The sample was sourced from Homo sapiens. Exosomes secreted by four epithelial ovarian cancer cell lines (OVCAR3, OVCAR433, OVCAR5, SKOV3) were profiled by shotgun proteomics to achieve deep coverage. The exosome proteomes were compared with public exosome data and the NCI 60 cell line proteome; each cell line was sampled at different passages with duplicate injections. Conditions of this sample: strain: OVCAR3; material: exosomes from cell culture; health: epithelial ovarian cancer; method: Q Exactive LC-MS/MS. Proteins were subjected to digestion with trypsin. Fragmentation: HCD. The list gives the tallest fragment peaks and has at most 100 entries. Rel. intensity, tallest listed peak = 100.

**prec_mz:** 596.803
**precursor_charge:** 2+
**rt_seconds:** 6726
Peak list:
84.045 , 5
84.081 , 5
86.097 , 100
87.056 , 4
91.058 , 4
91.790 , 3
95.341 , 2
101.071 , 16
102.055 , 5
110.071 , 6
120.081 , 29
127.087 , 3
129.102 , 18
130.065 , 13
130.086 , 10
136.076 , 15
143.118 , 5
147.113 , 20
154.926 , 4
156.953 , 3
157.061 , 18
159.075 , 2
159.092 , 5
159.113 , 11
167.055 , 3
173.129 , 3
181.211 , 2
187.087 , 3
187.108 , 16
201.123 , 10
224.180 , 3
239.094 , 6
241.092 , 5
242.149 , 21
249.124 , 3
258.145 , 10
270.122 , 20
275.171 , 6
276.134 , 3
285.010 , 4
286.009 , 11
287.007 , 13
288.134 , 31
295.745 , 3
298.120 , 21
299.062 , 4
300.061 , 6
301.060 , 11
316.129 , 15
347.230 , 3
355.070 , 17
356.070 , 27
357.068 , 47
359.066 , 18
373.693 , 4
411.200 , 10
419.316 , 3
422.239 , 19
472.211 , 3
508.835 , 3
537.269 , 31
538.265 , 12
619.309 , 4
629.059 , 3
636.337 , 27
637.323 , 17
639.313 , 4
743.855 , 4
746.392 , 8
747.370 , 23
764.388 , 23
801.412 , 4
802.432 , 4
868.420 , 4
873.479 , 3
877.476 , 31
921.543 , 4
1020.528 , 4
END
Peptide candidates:
1. EWLQVDFQK, 0.99
Modified residues: none
Calculated mass: 1191.5924 Da
Intensity explained: 55%
Measured neutral mass: 1191.591 Da
Labelled peaks: 86.097 (imm L/I), 877.476 (y7+), 537.269 (y4+), 288.134 (a2+), 120.081 (imm F), 636.337 (y5+), 747.370 (y6-NH3+), 764.388 (y6+), 242.149 (int. LQ), 298.120 (b2-H2O+), 147.113 (y1+), 422.239 (y3+), 129.102 (y1-H2O+), 101.071 (imm Q), 316.129 (b2+), 411.200 (b3-H2O+), 258.145 (y2-NH3+), 130.086 (y1-NH3+), 275.171 (y2+), 84.081 (imm K-NH3), 102.055 (a1+), 159.092 (imm W), 84.045 (imm E-H2O), 639.313 (b5-NH3+), 373.693 (y6-H2O++), 619.309 (y5-NH3+), 276.134 (int. FQ)